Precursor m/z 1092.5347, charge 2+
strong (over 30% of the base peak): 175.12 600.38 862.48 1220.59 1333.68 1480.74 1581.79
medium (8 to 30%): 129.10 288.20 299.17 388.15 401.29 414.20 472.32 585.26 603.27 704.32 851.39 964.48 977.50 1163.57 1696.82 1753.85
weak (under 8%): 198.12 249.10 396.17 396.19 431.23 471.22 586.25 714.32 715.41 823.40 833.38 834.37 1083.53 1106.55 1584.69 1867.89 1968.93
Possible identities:
1. KSTNGDTFLGGEDFDQALLR (very high)
Mods: none
Explained intensity: 94%
Backbone bonds with an ion: 18 of 19
Protein: Stress-70 protein, mitochondrial (HSPA9, P38646)
Taxon: Homo sapiens
Measured neutral mass: 2183.055 Da
Ions assigned:
175.12	y1
198.12	b2-H2O
288.20	y2
299.17	b3-H2O
388.15	TNGD internal
401.29	y3
414.20	b4-NH3
431.23	b4
471.22	b5-NH3
472.32	y4
585.26	b6-H2O
586.25	b6-NH3
600.38	y5
603.27	b6
704.32	b7
715.41	y6
823.40	a8
833.38	b8-H2O
834.37	b8-NH3
851.39	b8
862.48	y7
964.48	b9
977.50	y8
1083.53	p-H2O^2
1106.55	y9
1163.57	y10
1220.59	y11
1333.68	y12
1480.74	y13
1581.79	y14
1584.69	b15
1696.82	y15
1753.85	y16
1867.89	y17
1968.93	y18

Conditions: The sample under study is from Homo sapiens. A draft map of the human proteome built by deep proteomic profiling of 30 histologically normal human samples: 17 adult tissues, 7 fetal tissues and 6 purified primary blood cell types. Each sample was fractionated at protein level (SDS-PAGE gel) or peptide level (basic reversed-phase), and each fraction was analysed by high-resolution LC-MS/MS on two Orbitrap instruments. The sample: clinical group: histologically normal; time: fetal; material: liver; extract: basic reversed-phase peptide fractionation; method: basic reversed-phase fractionation, LTQ Orbitrap Elite; fraction: 04. Fragmentation by HCD.